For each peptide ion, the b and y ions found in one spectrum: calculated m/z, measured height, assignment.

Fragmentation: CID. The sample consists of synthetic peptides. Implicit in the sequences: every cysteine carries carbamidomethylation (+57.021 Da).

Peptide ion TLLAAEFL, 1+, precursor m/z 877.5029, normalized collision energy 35
279.170 [2] [y2]
328.223 [1] [b3]
399.260 [5] [b4]
470.297 [11] [b5]
479.250 [5] [y4]
550.287 [12] [y5]
599.340 [55] [b6]
663.371 [15] [y6]
746.408 [100] [b7]

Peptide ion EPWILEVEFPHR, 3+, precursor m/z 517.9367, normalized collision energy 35
175.119 [2] [y1]
278.653 [24] [y4^2]
312.178 [2] [y2]
343.174 [10] [y5^2]
392.709 [57] [y6^2]
409.231 [26] [y3]
457.230 [90] [y7^2]
556.299 [20] [y4]
570.314 [51] [y9^2]
663.354 [100] [y10^2]
685.342 [18] [y5]
784.410 [33] [y6]

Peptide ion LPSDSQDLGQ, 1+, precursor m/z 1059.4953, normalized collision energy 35
413.203 [5] [b4]
432.209 [2] [y4]
500.235 [5] [b5]
560.267 [6] [y5]
628.294 [34] [b6]
647.299 [14] [y6]
743.321 [100] [b7]
762.326 [4] [y7]
849.358 [10] [y8]
856.405 [100] [b8]
913.426 [55] [b9]
946.411 [42] [y9]

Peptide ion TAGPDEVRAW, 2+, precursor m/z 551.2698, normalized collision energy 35
173.092 [3] [b2]
205.097 [35] [y1]
230.114 [2] [b3]
276.134 [3] [y2]
327.166 [1] [b4]
432.235 [14] [y3]
436.717 [19] [y7^2]
442.193 [3] [b5]
449.225 [21] [b9^2]
465.227 [54] [y8^2]
500.746 [5] [y9^2]
531.304 [18] [y4]
571.236 [1] [b6]
660.346 [5] [y5]
670.304 [21] [b7]
775.373 [4] [y6]
826.405 [2] [b8]
872.426 [5] [y7]
897.442 [100] [b9]
929.448 [16] [y8]

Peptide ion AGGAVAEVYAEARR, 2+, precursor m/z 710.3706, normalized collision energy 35
257.124 [35] [b4]
331.220 [5] [y2]
356.193 [32] [b5]
402.257 [52] [y3]
427.230 [22] [b6]
432.738 [76] [y7^2]
497.259 [19] [y8^2]
531.300 [19] [y4]
532.778 [27] [y9^2]
556.273 [48] [b7]
582.312 [41] [y10^2]
602.337 [46] [y5]
617.831 [29] [y11^2]
623.315 [37] [b13^2]
646.341 [78] [y12^2]
655.341 [28] [b8]
674.852 [37] [y13^2]
765.400 [58] [y6]
818.404 [20] [b9]
864.469 [100] [y7]
889.441 [19] [b10]
993.511 [37] [y8]
1018.484 [16] [b11]
1064.548 [34] [y9]
1089.521 [5] [b12]
1163.617 [5] [y10]
1234.654 [3] [y11]
1245.622 [96] [b13]